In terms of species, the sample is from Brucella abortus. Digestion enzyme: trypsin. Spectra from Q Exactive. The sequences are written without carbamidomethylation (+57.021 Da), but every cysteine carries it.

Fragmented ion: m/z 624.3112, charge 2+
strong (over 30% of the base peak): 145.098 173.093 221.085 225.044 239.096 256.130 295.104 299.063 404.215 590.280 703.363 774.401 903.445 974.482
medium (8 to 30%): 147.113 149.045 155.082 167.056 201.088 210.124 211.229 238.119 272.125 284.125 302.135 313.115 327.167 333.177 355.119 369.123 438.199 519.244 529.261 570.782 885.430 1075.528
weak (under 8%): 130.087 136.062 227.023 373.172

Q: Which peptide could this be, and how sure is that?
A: ATTAEALADAGEK (firm, 99%)

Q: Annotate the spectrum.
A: y1-17 130.09, a2 145.10, y1 147.11, b2-18 155.08, b2 173.09, internal-AE 201.09, b3-18 256.13, internal-AEA 272.13, internal-TAE-18 284.13, internal-TAE 302.14, b4-18 327.17, y3 333.18, internal-TAEA 373.17, y4 404.22, y5 519.24, y11-18^2+ 529.26, y6 590.28, y7 703.36, y8 774.40, y9-18 885.43, y9 903.45, y10 974.48, y11 1075.53

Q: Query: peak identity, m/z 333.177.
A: The m/z 333.177 peak is y3, meaning the last 3 residues (GEK), charge 1+.

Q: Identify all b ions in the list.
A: b2.